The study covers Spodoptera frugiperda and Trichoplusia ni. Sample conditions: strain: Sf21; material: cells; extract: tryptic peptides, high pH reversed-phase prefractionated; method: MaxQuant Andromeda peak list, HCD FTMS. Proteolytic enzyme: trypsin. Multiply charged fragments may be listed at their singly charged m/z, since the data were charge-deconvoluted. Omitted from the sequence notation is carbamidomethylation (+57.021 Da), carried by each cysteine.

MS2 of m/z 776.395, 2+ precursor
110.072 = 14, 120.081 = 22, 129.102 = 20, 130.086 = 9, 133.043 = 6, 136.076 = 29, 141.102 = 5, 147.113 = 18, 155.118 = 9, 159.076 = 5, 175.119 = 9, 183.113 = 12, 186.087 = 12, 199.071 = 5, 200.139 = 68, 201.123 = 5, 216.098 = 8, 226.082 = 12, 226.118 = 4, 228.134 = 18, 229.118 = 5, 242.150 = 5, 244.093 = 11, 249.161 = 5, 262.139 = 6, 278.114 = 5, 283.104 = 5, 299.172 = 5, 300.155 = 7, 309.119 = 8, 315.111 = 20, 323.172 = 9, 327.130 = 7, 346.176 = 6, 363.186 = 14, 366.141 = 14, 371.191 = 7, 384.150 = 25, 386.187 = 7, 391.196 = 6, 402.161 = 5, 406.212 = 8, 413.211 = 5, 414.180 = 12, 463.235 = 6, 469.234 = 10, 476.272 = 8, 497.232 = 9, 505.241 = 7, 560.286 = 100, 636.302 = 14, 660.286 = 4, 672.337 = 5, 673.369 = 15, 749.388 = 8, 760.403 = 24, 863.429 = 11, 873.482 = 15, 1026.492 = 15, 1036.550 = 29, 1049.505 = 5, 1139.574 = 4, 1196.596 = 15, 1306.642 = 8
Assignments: y1 = 147.11; y2 = 262.14; y3 = 363.19; y4 = 476.27; y5 = 636.30; y6 = 749.39; y7 = 863.43; y8 = 1026.49; y9 = 1139.57; y10 = 1196.60; b2 = 228.13; b4 = 413.21; y1-18 = 129.10; y1-17 = 130.09; y8-17^2 = 505.24; y11-18 = 1306.64; b6-17 = 672.34; a2 = 200.14; internal-IQG = 299.17; internal-LYN = 391.20; imm(C(cam)) = 133.04; imm(Y) = 136.08
Potential peptides: {"NIQGLYNLCLTDK": "99%"}
Modifications: only the fixed ones; Calculated mass: 1550.7763 Da; Neutral mass: 1550.775 Da